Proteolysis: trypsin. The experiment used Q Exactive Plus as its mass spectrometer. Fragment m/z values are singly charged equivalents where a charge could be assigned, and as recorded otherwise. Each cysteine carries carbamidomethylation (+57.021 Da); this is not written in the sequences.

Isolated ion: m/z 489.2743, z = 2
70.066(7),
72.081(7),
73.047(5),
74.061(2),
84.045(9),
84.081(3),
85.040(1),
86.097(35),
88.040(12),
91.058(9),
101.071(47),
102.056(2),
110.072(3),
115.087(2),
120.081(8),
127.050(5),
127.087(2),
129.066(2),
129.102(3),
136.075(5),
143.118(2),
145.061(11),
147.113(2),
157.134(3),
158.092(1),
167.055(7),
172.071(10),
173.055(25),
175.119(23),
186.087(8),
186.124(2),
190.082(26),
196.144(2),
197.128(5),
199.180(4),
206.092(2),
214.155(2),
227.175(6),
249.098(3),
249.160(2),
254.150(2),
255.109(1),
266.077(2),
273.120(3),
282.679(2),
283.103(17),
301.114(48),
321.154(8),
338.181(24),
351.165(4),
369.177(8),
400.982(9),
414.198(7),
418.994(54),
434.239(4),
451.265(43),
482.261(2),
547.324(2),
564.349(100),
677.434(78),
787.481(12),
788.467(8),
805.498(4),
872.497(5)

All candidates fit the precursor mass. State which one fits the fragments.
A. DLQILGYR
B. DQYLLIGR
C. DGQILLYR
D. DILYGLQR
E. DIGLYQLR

Option C: DGQILLYR. Counting the matched b and y ions gives 2 for A, 1 for B, 10 for C, 1 for D and 1 for E.

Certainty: firm
Peaks accounted for:
ion	m/z
y1	175.12
y2	338.18
y3	451.27
y4	564.35
y4++	282.68
y5	677.43
y6	805.50
b2	173.06
b3	301.11
b4	414.20
y1-NH3	158.09
y2-NH3	321.15
y3-NH3	434.24
y4-NH3	547.32
y6-NH3	788.47
b3-H2O	283.10
a1	88.04
a2	145.06
a3	273.12
internal-GQ	186.09
internal-IL-CO	199.18
internal-IL	227.18
imm. Q-NH3	84.05
imm. L/I	86.10
imm. Q	101.07
imm. Y	136.08